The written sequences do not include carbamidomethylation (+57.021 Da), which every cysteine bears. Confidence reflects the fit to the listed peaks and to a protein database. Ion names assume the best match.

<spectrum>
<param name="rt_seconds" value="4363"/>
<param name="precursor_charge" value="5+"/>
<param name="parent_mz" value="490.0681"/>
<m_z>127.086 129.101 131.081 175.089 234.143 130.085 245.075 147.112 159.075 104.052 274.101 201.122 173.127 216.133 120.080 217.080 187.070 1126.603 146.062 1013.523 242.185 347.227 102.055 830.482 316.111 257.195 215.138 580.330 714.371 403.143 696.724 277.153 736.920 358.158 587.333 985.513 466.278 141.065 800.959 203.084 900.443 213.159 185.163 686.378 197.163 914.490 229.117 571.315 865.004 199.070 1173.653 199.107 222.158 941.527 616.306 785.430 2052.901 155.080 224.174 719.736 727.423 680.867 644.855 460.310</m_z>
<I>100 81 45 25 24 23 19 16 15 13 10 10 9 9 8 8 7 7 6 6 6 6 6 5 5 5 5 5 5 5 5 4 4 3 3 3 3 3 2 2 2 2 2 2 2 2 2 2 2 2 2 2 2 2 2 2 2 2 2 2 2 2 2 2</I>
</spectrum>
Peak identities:
y1 +K 147.112
y2 +S 234.143
y3 +L 347.227
y4 +L 460.310
y8++ 466.278
y11++ +DLE 644.855
y13++ +LA 736.920
y14++ +K 800.959
y15++ +K 865.004
y19+++ 719.736
b2 +AM 203.084
y1-H2O 129.101
y1-NH3 130.085
y2-H2O 216.133
a2 175.089
int. SAD 274.101
int. ADE 316.111
int. DEI 358.158
int. SADE 403.143
Imm-E 102.055
Imm-M 104.052
Match: AMSADEIKKLADLESREVLLSK
Probability: 99%
Precursor mass error: -4.4 ppm
Share of listed intensity explained: 42%
Bond coverage: 11 of 21
Protein's organism: Streptomyces coelicolor

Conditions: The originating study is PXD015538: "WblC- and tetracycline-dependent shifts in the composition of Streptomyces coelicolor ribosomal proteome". Sample species: Streptomyces coelicolor A3(2). The proteins underwent trypsin digestion. Which instrument and fragmentation? Q Exactive and HCD.